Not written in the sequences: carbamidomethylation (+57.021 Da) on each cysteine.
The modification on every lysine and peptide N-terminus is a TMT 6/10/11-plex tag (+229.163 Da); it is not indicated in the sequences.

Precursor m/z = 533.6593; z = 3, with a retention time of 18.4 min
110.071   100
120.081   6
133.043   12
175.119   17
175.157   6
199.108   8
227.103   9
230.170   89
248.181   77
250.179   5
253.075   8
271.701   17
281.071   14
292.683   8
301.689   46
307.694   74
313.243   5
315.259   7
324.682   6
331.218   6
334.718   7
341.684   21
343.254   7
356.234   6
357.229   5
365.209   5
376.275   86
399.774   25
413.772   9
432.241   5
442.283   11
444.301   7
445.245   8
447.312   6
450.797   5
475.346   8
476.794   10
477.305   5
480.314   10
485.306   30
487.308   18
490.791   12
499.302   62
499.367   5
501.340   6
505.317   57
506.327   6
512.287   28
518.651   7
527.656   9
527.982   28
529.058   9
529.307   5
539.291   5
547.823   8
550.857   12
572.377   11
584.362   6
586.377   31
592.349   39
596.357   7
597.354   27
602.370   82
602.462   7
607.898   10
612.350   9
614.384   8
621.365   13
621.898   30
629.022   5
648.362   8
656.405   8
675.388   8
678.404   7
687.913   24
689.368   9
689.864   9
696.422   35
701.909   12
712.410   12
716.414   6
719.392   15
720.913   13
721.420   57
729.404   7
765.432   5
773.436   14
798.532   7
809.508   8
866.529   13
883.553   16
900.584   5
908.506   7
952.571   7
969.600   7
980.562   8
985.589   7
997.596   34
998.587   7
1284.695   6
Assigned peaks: 199.108 = int. PE-CO; 227.103 = int. PE; 230.170 = cleaved tag; 250.179 = b_2++; 292.683 = y_3-H2O++; 301.689 = y_3++; 307.694 = b_3++; 315.259 = a_1; 343.254 = b_1; 357.229 = b_4++; 376.275 = y_1; 413.772 = b_5++; 442.283 = b_6++; 487.308 = y_2-H2O; 490.791 = b_7-NH3++; 499.302 = b_7++; 505.317 = y_2; 527.656 = precursor-H2O+++; 527.982 = precursor-NH3+++; 547.823 = b_8++; 584.362 = y_3-H2O; 597.354 = b_3-NH3; 602.370 = y_3; 612.350 = b_9++; 614.384 = b_3; 696.422 = b_4-NH3; 716.414 = y_4; 773.436 = y_5; 809.508 = b_5-NH3; 866.529 = b_6-NH3; 883.553 = b_6; 969.600 = a_7; 980.562 = b_7-NH3; 985.589 = y_7; 997.596 = b_7
Candidate: IRDVIGNPEK (prob. 99%)
Mods: only the fixed ones
Theoretical neutral mass: 1597.9557 Da
Protein match: DIS3 homolog, exosome endoribonuclease and 3'-5' exoribonuclease (DIS3, A0A8V0X405)
Protein's organism: Gallus gallus
Residues the ladder does not order: none

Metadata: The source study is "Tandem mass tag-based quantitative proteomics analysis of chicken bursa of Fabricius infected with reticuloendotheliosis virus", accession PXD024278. The sample was taken from Gallus gallus. Sample conditions: strain: specific-pathogen-free chicken; material: bursa of Fabricius; fraction: 5. Proteolysis: trypsin. Acquisition details: instrument Q Exactive Plus, fragmentation HCD.